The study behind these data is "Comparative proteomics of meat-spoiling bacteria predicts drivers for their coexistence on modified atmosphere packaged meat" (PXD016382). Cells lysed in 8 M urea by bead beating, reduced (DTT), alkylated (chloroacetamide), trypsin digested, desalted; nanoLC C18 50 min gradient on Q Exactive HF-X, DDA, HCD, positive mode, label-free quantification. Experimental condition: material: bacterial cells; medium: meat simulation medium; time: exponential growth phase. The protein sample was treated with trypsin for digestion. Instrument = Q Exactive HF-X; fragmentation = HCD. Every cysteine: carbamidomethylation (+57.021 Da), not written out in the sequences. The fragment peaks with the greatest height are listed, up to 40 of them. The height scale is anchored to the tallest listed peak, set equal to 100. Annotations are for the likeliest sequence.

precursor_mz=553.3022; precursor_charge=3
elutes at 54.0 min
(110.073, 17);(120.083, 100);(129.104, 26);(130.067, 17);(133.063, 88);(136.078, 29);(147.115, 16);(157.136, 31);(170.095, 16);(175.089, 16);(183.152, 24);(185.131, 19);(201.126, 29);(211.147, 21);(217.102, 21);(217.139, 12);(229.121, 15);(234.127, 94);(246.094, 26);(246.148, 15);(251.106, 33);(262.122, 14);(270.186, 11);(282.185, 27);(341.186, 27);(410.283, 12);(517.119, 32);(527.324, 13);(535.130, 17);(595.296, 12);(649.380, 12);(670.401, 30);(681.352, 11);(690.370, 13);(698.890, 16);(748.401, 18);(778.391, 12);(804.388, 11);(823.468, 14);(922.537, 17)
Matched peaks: y1+ +N 133.063, y2+ +L 246.148, y5+ +PLA 527.324, y12++ 698.890, b2+ +NF 262.122, y2-NH3+ 229.121, y12-NH3++ 690.370, a2+ 234.127, internal PLA 282.185, internal KPLA 410.283, Imm-H 110.073, Imm-F 120.083
Sequences that fit: {"NFFDTHQLKPLALN": 0.75, "anything else": 0.25}
Precursor neutral mass: 1656.885 Da